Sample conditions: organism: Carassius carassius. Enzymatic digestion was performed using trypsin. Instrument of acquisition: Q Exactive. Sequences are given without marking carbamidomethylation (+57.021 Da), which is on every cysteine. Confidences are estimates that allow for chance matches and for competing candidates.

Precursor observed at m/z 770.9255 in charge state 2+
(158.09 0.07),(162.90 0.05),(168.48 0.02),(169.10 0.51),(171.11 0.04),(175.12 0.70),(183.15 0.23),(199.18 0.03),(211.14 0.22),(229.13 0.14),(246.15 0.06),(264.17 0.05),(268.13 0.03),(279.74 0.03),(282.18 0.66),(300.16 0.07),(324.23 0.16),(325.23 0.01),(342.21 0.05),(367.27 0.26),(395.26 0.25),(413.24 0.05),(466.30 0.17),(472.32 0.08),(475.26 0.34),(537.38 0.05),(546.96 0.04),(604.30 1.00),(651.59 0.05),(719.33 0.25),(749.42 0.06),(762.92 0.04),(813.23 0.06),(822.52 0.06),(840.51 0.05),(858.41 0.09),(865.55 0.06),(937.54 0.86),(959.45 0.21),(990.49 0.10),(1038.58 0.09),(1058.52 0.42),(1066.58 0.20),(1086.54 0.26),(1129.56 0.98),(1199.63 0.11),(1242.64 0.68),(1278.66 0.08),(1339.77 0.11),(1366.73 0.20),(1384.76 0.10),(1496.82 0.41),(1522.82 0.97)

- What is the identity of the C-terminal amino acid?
  R (arginine).

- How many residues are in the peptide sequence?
  It contains 14 residues.

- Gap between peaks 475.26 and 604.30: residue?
  The residue matching the gap of 129.04 is glutamate (E), residue mass 129.04.

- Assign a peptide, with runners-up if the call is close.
  1. APIIAVTRDEQTAR [99%]

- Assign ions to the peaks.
  158.09 -> y1-NH3, 169.10 -> b2, 171.11 -> internal AV, 175.12 -> y1, 183.15 -> internal PI-CO, 211.14 -> internal PI, 229.13 -> y2-NH3, 246.15 -> y2, 264.17 -> b3-H2O, 282.18 -> b3, 324.23 -> internal PII, 367.27 -> a4, 395.26 -> b4, 466.30 -> b5, 475.26 -> y4, 604.30 -> y5, 719.33 -> y6, 822.52 -> b8, 858.41 -> y7-NH3, 937.54 -> b9, 959.45 -> y8-NH3, 1058.52 -> y9-NH3, 1066.58 -> b10, 1129.56 -> y10-NH3, 1242.64 -> y11-NH3, 1278.66 -> b12-NH3, 1366.73 -> b13

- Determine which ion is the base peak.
  Peak at m/z 604.30, assigned y5: the last 5 residues (EQTAR), charge 1+.

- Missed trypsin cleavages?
  The missed-cleavage count is 1, with no cut after R8.

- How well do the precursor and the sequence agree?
  A theoretical m/z of 770.9257 puts the error at -0.3 ppm.

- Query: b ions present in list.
  b2, b3, b4, b5, b8, b9, b10 and b13.